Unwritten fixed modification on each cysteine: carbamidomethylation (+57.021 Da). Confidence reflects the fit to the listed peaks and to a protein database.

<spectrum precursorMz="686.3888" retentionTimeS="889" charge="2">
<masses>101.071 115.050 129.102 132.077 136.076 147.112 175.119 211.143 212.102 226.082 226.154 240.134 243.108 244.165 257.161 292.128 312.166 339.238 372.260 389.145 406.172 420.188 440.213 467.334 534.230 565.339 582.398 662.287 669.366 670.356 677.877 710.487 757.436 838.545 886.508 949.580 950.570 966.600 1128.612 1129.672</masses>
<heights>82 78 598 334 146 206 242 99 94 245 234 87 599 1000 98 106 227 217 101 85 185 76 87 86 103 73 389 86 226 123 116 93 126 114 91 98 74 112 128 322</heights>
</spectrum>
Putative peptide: NQYQQKPLKPK
Estimated probability: 0.99
Elemental formula: C62H102N18O17
Bond coverage: 8 of 10
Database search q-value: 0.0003
Taxon: Bacillus amyloliquefaciens
Ion assignments: y1 at 147.11; y2 at 244.17; y3 at 372.26; y5 at 582.40; y6 at 710.49; y7 at 838.55; y8 at 966.60; y9 at 1129.67; y9++ at 565.34; b2 at 243.11; b3 at 406.17; b4 at 534.23; b5 at 662.29; b9 at 1128.61; y1-H2O at 129.10; y2-H2O at 226.15; y4-H2O at 467.33; y8-NH3 at 949.58; b2-NH3 at 226.08; b3-NH3 at 389.15; p-NH3++ at 677.88; int PL at 211.14; int QK at 257.16; int QY at 292.13; int KPL at 339.24; int QYQ at 420.19; imm. Q at 101.07; imm. Y at 136.08

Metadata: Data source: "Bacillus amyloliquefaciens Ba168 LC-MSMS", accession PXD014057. Sample from Bacillus amyloliquefaciens. Culture supernatant proteins precipitated with ammonium sulfate, FASP digestion with trypsin, C18 desalting; nanoLC-MS/MS on C18 (60 min gradient) with Q Exactive, positive mode, data-dependent top10 HCD. Conditions of this sample: strain: Ba168 (CGMCC 6462); material: culture supernatant proteins; medium: inorganic nitrogen medium (glucose, ammonium sulfate); time: 72 h; extract: ammonium sulfate precipitate, tryptic digest. Digestion enzyme: trypsin. Acquisition was done on Q Exactive.